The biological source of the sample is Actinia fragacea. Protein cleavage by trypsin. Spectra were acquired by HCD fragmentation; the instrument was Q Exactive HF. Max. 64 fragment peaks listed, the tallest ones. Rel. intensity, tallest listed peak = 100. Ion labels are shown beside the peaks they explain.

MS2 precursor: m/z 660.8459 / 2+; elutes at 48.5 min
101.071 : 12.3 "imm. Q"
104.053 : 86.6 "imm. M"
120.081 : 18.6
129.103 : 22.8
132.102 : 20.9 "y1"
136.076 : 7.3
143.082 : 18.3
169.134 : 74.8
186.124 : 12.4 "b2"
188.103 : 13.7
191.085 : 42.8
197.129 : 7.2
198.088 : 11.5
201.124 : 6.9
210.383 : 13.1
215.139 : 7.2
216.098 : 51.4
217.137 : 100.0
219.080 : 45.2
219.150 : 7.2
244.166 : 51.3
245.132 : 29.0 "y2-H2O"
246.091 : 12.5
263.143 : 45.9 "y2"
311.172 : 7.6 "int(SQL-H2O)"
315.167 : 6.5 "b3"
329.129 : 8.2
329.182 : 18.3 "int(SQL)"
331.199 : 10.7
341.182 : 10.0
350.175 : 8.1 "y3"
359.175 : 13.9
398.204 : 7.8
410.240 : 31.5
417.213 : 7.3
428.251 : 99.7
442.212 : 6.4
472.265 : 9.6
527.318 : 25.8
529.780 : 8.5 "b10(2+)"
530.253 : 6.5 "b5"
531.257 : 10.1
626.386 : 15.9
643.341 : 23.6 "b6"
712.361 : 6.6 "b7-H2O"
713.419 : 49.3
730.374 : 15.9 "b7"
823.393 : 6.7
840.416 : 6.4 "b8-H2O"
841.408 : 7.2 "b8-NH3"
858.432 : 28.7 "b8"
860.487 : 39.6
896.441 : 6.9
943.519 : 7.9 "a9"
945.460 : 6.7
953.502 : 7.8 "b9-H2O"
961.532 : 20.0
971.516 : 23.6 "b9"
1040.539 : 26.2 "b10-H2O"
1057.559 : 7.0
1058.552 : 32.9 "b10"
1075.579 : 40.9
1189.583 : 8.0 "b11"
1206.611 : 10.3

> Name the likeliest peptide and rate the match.
GKESQLSQISML [99%]

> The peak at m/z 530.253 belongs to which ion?
The ion b5 gives the peak at m/z 530.253; it corresponds to the first 5 residues (GKESQ), charge 1+.

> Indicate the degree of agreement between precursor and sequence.
We calculate m/z 660.8450, so the error is +1.3 ppm.

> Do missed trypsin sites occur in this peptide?
n = 1; after K2.

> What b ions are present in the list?
b2, b3, b5, b6, b7, b8, b9, b10 and b11.